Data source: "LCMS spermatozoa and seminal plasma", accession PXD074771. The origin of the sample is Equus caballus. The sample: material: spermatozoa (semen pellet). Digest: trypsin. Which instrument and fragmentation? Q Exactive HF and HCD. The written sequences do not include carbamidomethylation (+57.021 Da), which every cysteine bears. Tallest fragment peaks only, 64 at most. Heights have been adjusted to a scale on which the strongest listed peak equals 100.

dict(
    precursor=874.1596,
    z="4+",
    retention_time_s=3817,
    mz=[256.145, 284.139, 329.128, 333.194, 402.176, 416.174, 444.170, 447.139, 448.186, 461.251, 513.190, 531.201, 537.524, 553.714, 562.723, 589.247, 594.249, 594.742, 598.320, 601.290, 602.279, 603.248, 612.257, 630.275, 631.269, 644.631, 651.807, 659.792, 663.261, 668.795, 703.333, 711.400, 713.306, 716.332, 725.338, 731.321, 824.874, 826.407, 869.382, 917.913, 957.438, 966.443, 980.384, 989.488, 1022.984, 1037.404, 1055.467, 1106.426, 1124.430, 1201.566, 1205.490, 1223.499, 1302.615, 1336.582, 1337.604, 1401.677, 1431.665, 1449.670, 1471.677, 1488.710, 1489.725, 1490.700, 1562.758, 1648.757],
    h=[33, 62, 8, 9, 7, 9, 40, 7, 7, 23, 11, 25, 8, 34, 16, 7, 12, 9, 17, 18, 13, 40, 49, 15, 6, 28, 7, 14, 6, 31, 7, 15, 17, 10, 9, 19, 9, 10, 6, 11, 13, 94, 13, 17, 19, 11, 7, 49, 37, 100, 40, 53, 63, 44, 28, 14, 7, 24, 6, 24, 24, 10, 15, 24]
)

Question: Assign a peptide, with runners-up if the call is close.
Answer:
* TYHTCTTDGSVLLIPWCSVTPDYDLHGAWK, 99%

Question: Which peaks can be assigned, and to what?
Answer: 1201.566 y10; 966.443 y16(2+); 1302.615 y11; 284.139 int(PW); 1223.499 b11; 1106.426 b10-18; 612.257 b11(2+); 1336.582 b12; 1205.490 b11-18; 444.170 int(PWC); 603.248 b11-18(2+); 1124.430 b10; 553.714 b10-18(2+); 256.145 int(PW-28); 668.795 b12(2+); 644.631 y16(3+); 531.201 int(PWCS); 1449.670 b13; 1489.725 y13 M+1; 1488.710 y13; 1648.757 y14; 461.251 y4; 1022.984 y17(2+); 731.321 int(PWCSVT); 601.290 y10(2+); 598.320 y5; 989.488 y8; 562.723 b10(2+); 1562.758 b14; 630.275 int(PWCSV); 711.400 y6; 1401.677 y12; 659.792 b12-18(2+); 957.438 y16-18(2+); 980.384 b8; 917.913 y15(2+); 1037.404 b9; 826.407 y7; 716.332 b13-18(2+); 725.338 b13(2+); 333.194 y2; 824.874 y14(2+); 402.176 b3; 448.186 int(CSVT); 1431.665 b13-18; 651.807 y11(2+); 1471.677 y13-17; 663.261 b5